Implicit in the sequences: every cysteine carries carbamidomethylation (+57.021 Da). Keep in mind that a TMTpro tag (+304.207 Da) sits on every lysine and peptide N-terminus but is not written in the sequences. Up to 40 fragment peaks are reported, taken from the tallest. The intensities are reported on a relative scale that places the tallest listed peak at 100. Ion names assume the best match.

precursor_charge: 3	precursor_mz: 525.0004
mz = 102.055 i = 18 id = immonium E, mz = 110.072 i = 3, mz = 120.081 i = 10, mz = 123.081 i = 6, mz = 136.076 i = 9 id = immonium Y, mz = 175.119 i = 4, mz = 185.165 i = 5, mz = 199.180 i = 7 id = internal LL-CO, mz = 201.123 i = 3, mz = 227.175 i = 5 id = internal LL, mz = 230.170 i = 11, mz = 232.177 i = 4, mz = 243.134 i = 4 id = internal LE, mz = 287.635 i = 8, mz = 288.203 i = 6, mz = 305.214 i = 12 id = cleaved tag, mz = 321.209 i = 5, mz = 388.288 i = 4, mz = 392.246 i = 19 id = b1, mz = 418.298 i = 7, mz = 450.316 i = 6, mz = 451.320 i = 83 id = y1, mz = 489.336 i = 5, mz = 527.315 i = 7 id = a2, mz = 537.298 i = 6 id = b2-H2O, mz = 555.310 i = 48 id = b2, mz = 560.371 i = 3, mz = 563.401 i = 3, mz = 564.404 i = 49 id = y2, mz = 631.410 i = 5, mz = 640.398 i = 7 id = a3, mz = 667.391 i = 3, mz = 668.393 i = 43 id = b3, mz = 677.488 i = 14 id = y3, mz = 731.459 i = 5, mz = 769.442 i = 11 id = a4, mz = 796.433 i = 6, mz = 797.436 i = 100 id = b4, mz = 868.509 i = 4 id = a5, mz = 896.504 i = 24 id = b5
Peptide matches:
  SYLEVLLK	99%
Modifications: only the fixed ones
Formula: C62[13C]14H127N11[15N]4O19
Theoretical neutral mass: 1571.9784 Da
Error: +0.6 ppm
Matched intensity: 81%
Species: Homo sapiens
Order taken from the database: none

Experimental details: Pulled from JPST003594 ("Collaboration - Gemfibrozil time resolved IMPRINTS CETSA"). In terms of species, the sample is from Homo sapiens. Conditions of this sample: strain: PC3; fraction: 18. Enzyme used for proteolysis: trypsin. The measurements used Q Exactive as the mass spectrometer and HCD for fragmentation.